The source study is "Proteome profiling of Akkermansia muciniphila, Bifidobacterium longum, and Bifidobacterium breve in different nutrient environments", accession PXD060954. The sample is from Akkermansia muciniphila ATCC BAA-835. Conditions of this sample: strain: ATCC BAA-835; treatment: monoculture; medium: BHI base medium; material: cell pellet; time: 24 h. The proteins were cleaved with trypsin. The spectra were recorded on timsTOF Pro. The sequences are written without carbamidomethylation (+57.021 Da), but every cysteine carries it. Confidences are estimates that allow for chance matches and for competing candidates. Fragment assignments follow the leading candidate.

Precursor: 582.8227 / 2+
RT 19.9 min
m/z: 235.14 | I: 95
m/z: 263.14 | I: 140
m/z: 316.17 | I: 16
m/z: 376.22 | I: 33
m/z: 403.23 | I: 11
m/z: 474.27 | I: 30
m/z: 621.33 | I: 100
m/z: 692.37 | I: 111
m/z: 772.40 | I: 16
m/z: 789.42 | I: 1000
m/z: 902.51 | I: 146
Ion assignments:
mz,ion
403.23,y3
474.27,y4
621.33,y5
692.37,y6
789.42,y7
902.51,y8
263.14,b2
376.22,b3
772.40,y7-NH3
235.14,a2
316.17,int. PAF
Candidate: VYIPAFAVER [0.99]
Mods: none
Elemental formula: C56H85N13O14
Calculated mass: 1163.6339 Da
Error: -2.6 ppm
From protein: Beta-lactamase domain protein (Amuc_0238, B2UMD2)
Residues: 248-257
Order not shown by the fragments: V1-Y2, V8-R10